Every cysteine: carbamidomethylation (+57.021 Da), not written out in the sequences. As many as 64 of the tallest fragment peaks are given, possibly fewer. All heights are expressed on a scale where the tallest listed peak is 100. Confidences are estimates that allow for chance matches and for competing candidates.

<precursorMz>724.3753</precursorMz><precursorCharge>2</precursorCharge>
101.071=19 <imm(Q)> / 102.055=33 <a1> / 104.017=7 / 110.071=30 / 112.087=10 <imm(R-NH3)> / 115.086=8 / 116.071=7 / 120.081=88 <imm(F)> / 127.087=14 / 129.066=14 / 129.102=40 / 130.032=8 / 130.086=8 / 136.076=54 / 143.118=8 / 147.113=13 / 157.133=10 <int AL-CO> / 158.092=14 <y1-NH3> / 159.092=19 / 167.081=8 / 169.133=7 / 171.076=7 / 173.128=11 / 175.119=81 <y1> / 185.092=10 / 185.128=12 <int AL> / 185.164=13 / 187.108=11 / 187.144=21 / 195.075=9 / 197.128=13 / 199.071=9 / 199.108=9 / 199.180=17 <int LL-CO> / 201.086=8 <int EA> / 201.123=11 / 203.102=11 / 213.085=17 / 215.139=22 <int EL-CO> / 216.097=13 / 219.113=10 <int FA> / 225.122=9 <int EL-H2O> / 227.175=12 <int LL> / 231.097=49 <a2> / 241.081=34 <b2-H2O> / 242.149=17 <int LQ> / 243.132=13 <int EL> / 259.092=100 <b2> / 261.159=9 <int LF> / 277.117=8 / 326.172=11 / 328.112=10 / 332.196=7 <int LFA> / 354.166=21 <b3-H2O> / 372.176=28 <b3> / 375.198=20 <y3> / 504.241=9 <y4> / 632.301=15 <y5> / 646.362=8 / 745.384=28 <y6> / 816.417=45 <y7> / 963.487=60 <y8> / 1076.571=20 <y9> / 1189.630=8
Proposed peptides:
1. EELLFALQEAER | 0.80
2. EELIFALQEAER | 0.15
I/L variants: identical fragment masses.
Precursor neutral mass: 1446.736 Da

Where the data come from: For digestion, trypsin was used. Fragmentation used: HCD.